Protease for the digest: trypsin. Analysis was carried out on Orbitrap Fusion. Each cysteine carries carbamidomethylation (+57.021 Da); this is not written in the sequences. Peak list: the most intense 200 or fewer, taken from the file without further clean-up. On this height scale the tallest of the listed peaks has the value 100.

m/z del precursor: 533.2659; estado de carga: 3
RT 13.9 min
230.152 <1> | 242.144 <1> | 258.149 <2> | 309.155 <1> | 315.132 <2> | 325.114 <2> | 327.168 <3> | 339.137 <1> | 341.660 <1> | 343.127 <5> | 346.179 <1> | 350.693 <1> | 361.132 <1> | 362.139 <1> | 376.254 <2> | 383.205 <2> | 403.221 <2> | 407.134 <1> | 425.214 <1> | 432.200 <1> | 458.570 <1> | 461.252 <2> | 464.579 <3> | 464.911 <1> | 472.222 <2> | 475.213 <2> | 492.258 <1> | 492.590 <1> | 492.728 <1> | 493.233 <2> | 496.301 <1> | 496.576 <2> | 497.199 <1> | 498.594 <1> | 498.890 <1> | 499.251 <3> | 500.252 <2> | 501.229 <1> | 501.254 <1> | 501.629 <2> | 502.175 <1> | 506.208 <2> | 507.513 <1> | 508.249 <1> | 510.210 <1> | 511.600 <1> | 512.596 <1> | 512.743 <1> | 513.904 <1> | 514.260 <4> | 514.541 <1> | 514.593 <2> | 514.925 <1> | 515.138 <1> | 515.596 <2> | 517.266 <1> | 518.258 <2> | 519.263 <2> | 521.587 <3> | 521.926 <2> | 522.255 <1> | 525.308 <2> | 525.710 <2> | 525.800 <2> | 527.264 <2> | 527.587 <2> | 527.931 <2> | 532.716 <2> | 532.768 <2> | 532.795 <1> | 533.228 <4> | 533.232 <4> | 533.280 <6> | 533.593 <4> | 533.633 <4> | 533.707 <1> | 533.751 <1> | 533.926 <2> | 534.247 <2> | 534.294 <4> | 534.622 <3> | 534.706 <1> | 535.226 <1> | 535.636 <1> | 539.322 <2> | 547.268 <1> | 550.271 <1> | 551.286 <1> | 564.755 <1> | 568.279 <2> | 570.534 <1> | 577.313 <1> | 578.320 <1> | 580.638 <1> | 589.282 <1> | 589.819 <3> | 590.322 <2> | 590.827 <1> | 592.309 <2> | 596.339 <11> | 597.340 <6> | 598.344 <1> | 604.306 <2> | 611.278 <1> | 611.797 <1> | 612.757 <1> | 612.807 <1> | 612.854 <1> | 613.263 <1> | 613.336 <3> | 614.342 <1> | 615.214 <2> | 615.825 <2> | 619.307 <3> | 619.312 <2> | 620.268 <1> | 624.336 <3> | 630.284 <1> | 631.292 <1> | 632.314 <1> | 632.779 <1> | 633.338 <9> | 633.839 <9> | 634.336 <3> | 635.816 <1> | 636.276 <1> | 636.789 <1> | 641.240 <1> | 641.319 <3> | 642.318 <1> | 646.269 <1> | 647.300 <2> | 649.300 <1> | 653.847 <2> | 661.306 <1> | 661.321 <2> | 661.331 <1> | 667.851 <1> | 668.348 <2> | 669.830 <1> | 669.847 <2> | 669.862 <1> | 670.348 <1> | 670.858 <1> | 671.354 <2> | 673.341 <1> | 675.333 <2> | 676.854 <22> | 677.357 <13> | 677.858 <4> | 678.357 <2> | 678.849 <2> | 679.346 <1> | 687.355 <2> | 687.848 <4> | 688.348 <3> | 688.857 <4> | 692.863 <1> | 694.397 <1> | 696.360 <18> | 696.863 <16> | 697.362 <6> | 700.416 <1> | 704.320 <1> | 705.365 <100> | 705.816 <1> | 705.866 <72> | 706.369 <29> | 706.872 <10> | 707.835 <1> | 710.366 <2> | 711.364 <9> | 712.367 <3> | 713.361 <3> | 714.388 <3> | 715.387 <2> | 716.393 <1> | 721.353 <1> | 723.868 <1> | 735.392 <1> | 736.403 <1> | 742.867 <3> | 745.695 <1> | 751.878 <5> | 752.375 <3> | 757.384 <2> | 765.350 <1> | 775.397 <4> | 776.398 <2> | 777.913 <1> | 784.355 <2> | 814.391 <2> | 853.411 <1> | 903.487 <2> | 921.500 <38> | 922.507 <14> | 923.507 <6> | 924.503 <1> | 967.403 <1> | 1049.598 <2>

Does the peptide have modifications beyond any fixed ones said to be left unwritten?
No, there is none to report.

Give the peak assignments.
376.254 y3+, 539.322 y4+, 596.339 y5+, 711.364 y6+, 921.500 y8+, 461.252 y8++, 1049.598 y9+, 589.819 y10++, 633.338 y11++, 676.854 y12++, 705.365 y13++, 514.260 y14+++, 903.487 y8-H2O+, 624.336 y11-H2O++, 667.851 y12-H2O++, 696.360 y13-H2O++, 492.728 b10-H2O++, 527.264 precursor-H2O+++, 527.587 precursor-NH3+++, 361.132 GSSE internal, 647.300 PLDGYT internal, 514.593 y14+++ M+1, 514.925 y14+++ M+2, 590.322 y10++ M+1, 590.827 y10++ M+2, 597.340 y5+ M+1, 598.344 y5+ M+2, 633.839 y11++ M+1, 634.336 y11++ M+2, 668.348 y12-H2O++ M+1, 677.357 y12++ M+1, 677.858 y12++ M+2, 678.357 y12++ M+3, 696.863 y13-H2O++ M+1, 697.362 y13-H2O++ M+2, 705.866 y13++ M+1, 706.369 y13++ M+2, 706.872 y13++ M+3, 712.367 y6+ M+1, 922.507 y8+ M+1, 923.507 y8+ M+2, 924.503 y8+ M+3

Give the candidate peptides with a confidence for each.
GMGSSEKPLDGYTKK, 0.99